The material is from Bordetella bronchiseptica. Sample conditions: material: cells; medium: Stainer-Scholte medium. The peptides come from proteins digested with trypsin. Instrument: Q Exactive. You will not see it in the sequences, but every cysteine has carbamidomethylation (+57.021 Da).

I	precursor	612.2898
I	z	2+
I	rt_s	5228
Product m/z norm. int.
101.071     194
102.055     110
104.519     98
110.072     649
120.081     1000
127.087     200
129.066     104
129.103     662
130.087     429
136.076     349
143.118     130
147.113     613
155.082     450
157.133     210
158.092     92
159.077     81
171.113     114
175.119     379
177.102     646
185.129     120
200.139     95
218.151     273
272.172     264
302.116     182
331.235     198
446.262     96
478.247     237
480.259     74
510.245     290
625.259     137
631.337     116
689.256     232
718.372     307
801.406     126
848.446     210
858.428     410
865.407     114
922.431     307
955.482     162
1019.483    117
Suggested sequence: GFPGM[+15.9949]SGQDLAK (confidence 99%)
Chemical formula: C52H82N14O18S
Precursor mass error: -0.1 ppm
Bonds covered: 9 of 11
From protein: Carbamoyl phosphate synthase small chain (carA, A0ABR4R9T1)
Residues: 158-169
Taxon: Bordetella bronchiseptica
Residues whose order the peaks leave open: G1-F2, G7-Q8
Marked peaks:
147.113  y1
218.151  y2
331.235  y3
446.262  y4
631.337  y6
718.372  y7
865.407  y8
922.431  y9
1019.483  y10
510.245  y10(2+)
129.103  y1-18
130.087  y1-17
200.139  y2-18
801.406  y8-64
858.428  y9-64
955.482  y10-64
478.247  y10-64(2+)
177.102  a2
127.087  internal PG-28
155.082  internal PG
157.133  internal LA-28
185.129  internal LA
302.116  internal PGM[+15.9949]
101.071  imm. Q
120.081  imm. F